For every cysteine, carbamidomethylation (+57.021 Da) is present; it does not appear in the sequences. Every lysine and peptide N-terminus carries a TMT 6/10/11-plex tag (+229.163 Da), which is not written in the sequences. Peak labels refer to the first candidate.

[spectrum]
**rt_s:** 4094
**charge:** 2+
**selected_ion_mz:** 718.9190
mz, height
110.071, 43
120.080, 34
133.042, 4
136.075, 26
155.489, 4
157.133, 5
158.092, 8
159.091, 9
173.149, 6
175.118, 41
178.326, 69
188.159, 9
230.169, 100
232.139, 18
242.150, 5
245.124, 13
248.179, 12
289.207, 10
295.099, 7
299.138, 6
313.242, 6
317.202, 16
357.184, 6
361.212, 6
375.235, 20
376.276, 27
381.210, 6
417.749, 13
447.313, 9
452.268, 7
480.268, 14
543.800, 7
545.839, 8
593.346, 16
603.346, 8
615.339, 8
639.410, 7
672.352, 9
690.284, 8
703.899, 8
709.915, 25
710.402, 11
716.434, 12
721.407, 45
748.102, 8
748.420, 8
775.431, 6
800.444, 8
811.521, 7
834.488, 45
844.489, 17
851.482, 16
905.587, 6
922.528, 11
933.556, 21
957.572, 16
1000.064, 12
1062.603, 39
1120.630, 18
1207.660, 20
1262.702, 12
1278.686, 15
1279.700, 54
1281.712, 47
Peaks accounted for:
230.169 → intact tag
834.488 → b5
721.407 → b4
175.118 → y1
1062.603 → b7
136.075 → immonium Y
709.915 → p-H2O^2
933.556 → b6
375.235 → y3
1120.630 → y9
844.489 → y7
317.202 → b1
957.572 → y8
593.346 → b3
480.268 → b2
245.124 → y2-NH3
716.434 → y6
1262.702 → b9
710.402 → p-NH3^2
289.207 → a1
603.346 → y5
158.092 → y1-NH3
452.268 → a2
Peptide candidates:
1. SYLQLVEISR 99%
Modifications: only the fixed ones | Chemical formula: C62[13C]4H110N15[15N]O19 | Error: -0.2 ppm | Cleavages seen: 8 of 9 | Protein match: Alpha-2-HS-glycoprotein (AHSG, P12763) | Measured neutral mass: 1435.823 Da

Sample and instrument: Derived from Homo sapiens. Experimental condition: material: cultured cells. Cleavage enzyme: trypsin. Tandem mass spectra were obtained on Orbitrap Fusion Lumos by means of HCD fragmentation.